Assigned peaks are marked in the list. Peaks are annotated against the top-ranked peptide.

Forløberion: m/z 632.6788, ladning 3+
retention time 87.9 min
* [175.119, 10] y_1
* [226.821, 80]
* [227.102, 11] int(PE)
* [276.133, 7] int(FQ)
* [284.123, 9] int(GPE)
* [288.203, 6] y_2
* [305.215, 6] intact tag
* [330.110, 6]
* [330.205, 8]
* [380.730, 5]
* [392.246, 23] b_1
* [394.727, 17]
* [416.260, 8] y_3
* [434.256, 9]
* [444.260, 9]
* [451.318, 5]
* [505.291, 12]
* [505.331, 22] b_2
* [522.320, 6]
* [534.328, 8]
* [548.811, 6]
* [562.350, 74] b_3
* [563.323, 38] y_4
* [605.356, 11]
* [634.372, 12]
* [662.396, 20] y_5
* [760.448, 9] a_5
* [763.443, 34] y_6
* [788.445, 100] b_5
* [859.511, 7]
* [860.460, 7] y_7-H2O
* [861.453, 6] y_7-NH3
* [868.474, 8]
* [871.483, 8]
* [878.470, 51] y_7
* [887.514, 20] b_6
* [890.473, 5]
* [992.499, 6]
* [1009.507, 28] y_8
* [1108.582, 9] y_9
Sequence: [TMTpro]-SIGPEVMDTVFQIR
Confidence: near certain, 99%
PTMs: a TMTpro tag on the N-terminus
Intensity explained: 69%
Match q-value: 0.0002
Protein: Lipoprotein (Bd3070, Q6MIS8)
Neutral mass: 1895.015 Da
Order taken from the database: P4-E5

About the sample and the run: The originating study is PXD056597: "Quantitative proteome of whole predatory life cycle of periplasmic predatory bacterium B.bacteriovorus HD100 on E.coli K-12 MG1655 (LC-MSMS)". Species of origin: Bdellovibrio bacteriovorus HD100. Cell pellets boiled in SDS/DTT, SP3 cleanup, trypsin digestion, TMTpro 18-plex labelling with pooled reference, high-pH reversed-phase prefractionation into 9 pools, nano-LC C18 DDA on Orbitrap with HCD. Conditions of this sample: strain: HD100 and K-12 MG1655; material: cell pellet; genotype: wild type; medium: Ca/HEPES buffer. enzyme=trypsin. Measurements were performed with Orbitrap Fusion Lumos as the instrument.